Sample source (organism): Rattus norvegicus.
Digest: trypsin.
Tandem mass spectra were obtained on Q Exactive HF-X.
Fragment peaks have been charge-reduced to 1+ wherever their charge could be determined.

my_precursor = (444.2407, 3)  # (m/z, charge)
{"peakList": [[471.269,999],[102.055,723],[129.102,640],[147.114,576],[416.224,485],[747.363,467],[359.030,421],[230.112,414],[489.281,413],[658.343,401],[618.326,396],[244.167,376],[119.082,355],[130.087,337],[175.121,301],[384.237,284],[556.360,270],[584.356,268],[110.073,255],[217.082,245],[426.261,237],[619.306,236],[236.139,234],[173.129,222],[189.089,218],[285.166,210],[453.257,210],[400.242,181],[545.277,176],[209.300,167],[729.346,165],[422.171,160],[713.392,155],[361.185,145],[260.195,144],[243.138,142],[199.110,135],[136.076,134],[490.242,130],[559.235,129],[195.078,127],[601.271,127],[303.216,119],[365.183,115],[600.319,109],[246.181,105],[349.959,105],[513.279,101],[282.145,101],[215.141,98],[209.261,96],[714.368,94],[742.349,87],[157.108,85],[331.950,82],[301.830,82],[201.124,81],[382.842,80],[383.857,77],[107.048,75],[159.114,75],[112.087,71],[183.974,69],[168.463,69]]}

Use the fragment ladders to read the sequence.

The 3+ precursor at m/z 444.2407 corresponds to a neutral mass of 1329.700 Da.

y series from the C-terminal end, starting value H2O + H+ (19.018):
y1 147.114: +128.096 = K
y2 303.216: +156.102 = R
y? 489.281: +186.065 = maybe W, or A + D, or E + G; order not shown
y? 618.326: +129.045 = E
y? 747.363: +129.037 = E
MH+ exceeds the last y ion by 583.34, corresponding to an open gap

The b ladder begins at 1.007 (a proton) and is read from the N-terminus:
b2 285.166: +284.159 = maybe Q + R; order not shown
b3 384.237: +99.071 = V
b4 471.269: +87.032 = S
b5 584.356: +113.087 = L/I
b6 713.392: +129.036 = E

So far the sequence reads [gap 284.159]VSLEE[gap 186.065]RK, with masses in place of the unread parts. Mass does not tell L from I, so L stands for either.

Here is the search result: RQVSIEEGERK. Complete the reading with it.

284.159 Da is RQ, whose residues add up to 284.160.
186.065 Da is GE, whose residues add up to 186.064.
The peptide's calculated mass is 1329.700 Da.

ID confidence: 99%
Explained peaks:
102.055  imm E
112.087  imm R-NH3
129.102  y1-H2O
130.087  y1-NH3
147.114  y1
236.139  b4 2+
285.166  b2
303.216  y2
365.183  y6-H2O 2+
384.237  b3
453.257  b4-H2O
471.269  b4
489.281  y4
556.360  a5
584.356  b5
600.319  y5-H2O
618.326  y5
713.392  b6
729.346  y6-H2O
747.363  y6